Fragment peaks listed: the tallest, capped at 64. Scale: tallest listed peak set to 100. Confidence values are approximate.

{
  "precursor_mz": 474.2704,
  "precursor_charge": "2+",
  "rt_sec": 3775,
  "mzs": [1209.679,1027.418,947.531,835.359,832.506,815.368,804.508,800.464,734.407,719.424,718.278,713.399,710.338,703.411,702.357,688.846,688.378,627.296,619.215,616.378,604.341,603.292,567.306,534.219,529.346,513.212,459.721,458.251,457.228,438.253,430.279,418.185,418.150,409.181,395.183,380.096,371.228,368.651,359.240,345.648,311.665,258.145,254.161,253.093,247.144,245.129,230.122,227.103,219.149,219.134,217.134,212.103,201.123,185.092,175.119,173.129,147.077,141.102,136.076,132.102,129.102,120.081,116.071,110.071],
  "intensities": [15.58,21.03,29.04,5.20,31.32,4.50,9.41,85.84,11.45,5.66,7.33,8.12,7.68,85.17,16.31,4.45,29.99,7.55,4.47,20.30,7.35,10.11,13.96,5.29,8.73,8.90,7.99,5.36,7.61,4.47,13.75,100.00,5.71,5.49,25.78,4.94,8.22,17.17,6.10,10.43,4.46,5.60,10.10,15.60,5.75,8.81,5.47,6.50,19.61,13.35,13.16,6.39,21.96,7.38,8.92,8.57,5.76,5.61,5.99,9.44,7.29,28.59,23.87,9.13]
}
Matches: {"FPSSVAALR": "confident, 99%"}
Calculated monoisotopic mass: 946.5236 Da; Intensity explained: 33%; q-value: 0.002; Protein match: Structure-specific endonuclease subunit SLX1 (SLX1A, Q9BQ83); Location: 72-80; Organism: Homo sapiens; Measured neutral mass: 946.526 Da; Residues the ladder does not order: A7-L8
Assigned peaks: 800.464 (y8); 703.411 (y7); 947.531 (precursor); 120.081 (F immonium); 616.378 (y6); 430.279 (y4); 217.134 (a2); 175.119 (y1); 245.129 (b2); 529.346 (y5); 359.240 (y3); 258.145 (internal-SVA)

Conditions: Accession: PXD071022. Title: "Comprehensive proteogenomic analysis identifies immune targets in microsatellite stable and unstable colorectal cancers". Source species: Homo sapiens. Sample details: material: primary tumor tissue (colon); clinical group: colorectal adenocarcinoma; extract: HLA class I peptides (W6/32 immunoprecipitation). Was there a digestion step? No, the peptides were measured without protease treatment. Mass spectrometer: Orbitrap Ascend.